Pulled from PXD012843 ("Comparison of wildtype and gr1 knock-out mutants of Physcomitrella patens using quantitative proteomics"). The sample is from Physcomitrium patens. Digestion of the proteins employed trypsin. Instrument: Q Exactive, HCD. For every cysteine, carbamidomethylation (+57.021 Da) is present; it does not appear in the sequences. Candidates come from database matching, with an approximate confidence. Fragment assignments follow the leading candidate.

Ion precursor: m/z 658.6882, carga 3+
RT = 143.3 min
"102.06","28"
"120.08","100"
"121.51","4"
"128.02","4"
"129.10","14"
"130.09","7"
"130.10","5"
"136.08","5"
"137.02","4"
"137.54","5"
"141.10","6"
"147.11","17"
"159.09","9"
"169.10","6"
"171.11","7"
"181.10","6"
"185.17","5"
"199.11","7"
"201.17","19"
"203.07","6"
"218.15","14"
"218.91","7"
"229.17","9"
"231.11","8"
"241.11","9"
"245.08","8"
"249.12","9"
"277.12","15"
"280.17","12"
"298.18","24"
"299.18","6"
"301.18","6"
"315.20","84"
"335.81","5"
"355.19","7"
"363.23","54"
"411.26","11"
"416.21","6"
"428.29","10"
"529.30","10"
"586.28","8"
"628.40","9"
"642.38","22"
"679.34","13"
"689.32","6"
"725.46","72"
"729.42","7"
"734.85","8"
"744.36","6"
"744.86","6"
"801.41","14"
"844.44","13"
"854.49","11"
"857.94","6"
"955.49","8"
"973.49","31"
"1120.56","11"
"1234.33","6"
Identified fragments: 147.11 -> y1 | 218.15 -> y2 | 315.20 -> y3 | 428.29 -> y4 | 628.40 -> y6 | 725.46 -> y7 | 363.23 -> y7 2+ | 854.49 -> y8 | 301.18 -> b3 | 416.21 -> b4 | 529.30 -> b5 | 642.38 -> b6 | 729.42 -> b7 | 844.44 -> b8 | 973.49 -> b9 | 1120.56 -> b10 | 129.10 -> y1-H2O | 130.09 -> y1-NH3 | 298.18 -> y3-NH3 | 411.26 -> y4-NH3 | 955.49 -> b9-H2O | 141.10 -> internal PA-CO | 169.10 -> internal PA | 171.11 -> internal PT-CO | 181.10 -> internal PT-H2O | 199.11 -> internal PT | 203.07 -> internal SD | 245.08 -> internal DE | 249.12 -> internal EF-CO | 277.12 -> internal EF | 102.06 -> imm E | 120.08 -> imm F
ID: KTADLLSDEFEPTVIPAK
Assignment confidence: 0.99
Modifications: none
Molecular formula: C89H144N20O30
Calculated mass: 1973.0357 Da
Precursor error: +3.6 ppm
Explained intensity: 77%
Cleavages seen: 14 of 17
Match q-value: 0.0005
Organism: Physcomitrium patens
Observed mass: 1973.043 Da